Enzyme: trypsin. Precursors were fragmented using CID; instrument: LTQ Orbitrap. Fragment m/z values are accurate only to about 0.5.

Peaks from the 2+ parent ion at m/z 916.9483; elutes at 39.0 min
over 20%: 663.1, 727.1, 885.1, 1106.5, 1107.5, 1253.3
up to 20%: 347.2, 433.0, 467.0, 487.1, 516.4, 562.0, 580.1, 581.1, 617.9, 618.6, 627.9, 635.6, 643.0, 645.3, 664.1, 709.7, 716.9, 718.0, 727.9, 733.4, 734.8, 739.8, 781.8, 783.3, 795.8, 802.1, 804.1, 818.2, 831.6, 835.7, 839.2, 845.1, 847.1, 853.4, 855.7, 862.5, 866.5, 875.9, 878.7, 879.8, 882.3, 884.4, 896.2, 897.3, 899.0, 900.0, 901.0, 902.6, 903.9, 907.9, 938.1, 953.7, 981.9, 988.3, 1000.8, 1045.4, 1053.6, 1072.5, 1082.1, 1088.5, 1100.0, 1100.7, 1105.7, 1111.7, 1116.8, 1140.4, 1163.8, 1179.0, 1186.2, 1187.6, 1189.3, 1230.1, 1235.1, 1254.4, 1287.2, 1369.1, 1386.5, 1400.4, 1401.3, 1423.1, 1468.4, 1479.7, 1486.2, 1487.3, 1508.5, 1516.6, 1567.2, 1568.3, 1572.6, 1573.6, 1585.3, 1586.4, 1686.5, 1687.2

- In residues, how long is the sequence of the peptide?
  Number of residues: 16.

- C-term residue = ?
  Lysine, i.e. K.

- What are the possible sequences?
  M[+15.9949]LGDFM[+15.9949]PIYDATVVTK
Estimated confidence: near certain

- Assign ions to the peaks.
  * 347.2 = y3
* 433.0 = b4
* 580.1 = b5
* 581.1 = b5 M+1
* 727.1 = b6
* 727.9 = b6 M+1
* 733.4 = y7
* 896.2 = y8
* 897.3 = y8 M+1
* 1088.5 = y10-H2O
* 1106.5 = y10
* 1107.5 = y10 M+1
* 1253.3 = y11
* 1254.4 = y11 M+1
* 1400.4 = y12
* 1401.3 = y12 M+1
* 1572.6 = y14
* 1573.6 = y14 M+1

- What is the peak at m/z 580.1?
  At m/z 580.1: b5, corresponding to the first 5 residues (MLGDF), charge 1+.

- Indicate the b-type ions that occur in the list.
  b4, b5 and b6.

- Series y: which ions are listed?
  y3, y7, y8, y10, y11, y12 and y14.

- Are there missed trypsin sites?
  None were missed.